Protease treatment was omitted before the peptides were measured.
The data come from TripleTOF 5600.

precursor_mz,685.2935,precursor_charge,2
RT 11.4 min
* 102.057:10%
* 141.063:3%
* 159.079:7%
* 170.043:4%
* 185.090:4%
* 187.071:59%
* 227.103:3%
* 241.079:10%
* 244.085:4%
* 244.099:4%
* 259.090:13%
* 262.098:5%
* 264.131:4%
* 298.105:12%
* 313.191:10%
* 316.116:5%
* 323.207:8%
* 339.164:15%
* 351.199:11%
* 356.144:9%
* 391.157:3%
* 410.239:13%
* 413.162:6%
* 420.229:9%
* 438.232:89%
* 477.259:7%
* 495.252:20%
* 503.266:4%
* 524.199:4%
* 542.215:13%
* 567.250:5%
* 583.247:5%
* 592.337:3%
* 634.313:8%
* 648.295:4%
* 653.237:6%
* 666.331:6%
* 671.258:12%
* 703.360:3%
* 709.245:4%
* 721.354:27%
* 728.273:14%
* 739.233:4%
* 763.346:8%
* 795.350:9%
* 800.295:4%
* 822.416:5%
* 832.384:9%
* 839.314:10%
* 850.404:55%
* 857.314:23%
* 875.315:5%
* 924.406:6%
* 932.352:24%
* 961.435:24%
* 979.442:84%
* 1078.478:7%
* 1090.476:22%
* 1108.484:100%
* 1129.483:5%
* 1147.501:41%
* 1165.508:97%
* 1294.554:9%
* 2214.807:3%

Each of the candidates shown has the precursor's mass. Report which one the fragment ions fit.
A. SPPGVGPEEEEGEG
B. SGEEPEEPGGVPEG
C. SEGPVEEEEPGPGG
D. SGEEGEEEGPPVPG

Option A: SPPGVGPEEEEGEG.

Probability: 98%
Identified fragments: 102.057 is imm E; 185.090 is b2; 187.071 is y2-H2O; 227.103 is PE internal; 241.079 is EE-H2O internal; 244.099 is y3-H2O; 259.090 is EE internal; 262.098 is y3; 264.131 is b3-H2O; 298.105 is EEG-H2O internal; 316.116 is EEG internal; 339.164 is b4; 351.199 is PPGV internal; 356.144 is PEE internal; 391.157 is y4; 410.239 is a5; 413.162 is GPEE internal; 420.229 is b5-H2O; 438.232 is b5; 477.259 is b6-H2O; 495.252 is b6; 671.258 is PEEEEG internal; 703.360 is b8-H2O; 721.354 is b8; 832.384 is b9-H2O; 850.404 is b9; 857.314 is y8-H2O; 875.315 is y8; 932.352 is y9; 961.435 is b10-H2O; 979.442 is b10; 1090.476 is b11-H2O; 1108.484 is b11; 1147.501 is b12-H2O; 1165.508 is b12; 1294.554 is b13